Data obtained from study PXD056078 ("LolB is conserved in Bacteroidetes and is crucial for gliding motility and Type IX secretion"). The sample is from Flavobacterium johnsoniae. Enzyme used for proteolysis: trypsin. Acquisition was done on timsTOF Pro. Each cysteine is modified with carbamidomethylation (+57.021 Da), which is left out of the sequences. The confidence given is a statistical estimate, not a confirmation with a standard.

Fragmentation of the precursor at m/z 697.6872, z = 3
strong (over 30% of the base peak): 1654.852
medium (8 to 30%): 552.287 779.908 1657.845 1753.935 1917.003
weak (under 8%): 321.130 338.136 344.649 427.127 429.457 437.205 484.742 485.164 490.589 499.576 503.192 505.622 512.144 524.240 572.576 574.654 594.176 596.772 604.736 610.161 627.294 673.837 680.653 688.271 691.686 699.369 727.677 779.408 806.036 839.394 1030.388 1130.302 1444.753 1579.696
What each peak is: 338.136: b3 | 437.205: b4 | 691.686: prec-H2O+++ | 779.408: y14++ | 1753.935: y16 | 1917.003: y17
Assignment: SSYVPLVANDSAENKARNR
Chance of being right: 90%
Mods: none; Theoretical neutral mass: 2090.0505 Da; Error: -5.1 ppm; Matched intensity: 14%; Taxon: Flavobacterium johnsoniae; Measured neutral mass: 2090.040 Da; Residues the ladder does not order: L6-R19